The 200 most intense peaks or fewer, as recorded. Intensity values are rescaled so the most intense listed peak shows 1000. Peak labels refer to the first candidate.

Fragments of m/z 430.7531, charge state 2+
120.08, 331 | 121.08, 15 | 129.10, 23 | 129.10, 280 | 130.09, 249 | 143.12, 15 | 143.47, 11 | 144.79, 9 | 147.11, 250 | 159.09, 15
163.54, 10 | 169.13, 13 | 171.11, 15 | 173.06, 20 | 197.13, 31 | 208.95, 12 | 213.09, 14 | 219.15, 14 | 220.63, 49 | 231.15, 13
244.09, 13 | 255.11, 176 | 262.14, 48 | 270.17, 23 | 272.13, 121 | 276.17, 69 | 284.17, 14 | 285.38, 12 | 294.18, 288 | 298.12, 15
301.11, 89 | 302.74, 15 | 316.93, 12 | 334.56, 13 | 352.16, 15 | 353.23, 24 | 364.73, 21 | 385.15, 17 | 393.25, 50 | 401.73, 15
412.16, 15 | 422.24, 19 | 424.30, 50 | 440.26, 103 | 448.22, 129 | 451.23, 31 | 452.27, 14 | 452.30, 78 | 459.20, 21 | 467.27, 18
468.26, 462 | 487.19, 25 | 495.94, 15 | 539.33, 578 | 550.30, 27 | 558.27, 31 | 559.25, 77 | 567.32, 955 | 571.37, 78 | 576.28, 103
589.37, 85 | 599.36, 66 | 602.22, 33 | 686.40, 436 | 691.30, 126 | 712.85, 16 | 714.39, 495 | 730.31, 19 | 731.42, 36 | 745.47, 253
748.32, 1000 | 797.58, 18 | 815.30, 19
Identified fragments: 120.08 (immonium F); 121.08 (immonium F iso1); 129.10 (y1-H2O); 130.09 (y1-NH3); 147.11 (y1); 169.13 (internal PV-CO); 197.13 (internal PV); 255.11 (b2-NH3); 272.13 (b2); 276.17 (y2-H2O); 284.17 (b5^2+); 294.18 (y2); 352.16 (b3-NH3); 353.23 (internal RPV); 364.73 (y6-NH3^2+); 393.25 (y3); 422.24 (p-NH3^2+); 440.26 (a4); 451.23 (b4-NH3); 452.30 (internal RPVV); 468.26 (b4); 539.33 (a5); 550.30 (b5-NH3); 567.32 (b5); 589.37 (y5); 686.40 (a6); 714.39 (b6); 745.47 (y6)
Likeliest peptide: DRPVVFK
Estimated confidence: 99%
Molecular formula: C40H65N11O10
Mass error: +0.1 ppm
Explained intensity: 69%
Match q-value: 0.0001
From protein: Probable quinol oxidase subunit 2 (qoxA, Q99V36)
Position in protein: 150-156

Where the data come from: Taxon: Staphylococcus aureus. The sample: extract: insoluble protein fraction, trypsin digest. The enzyme used for digestion was trypsin. Tandem mass spectra were obtained on Q Exactive.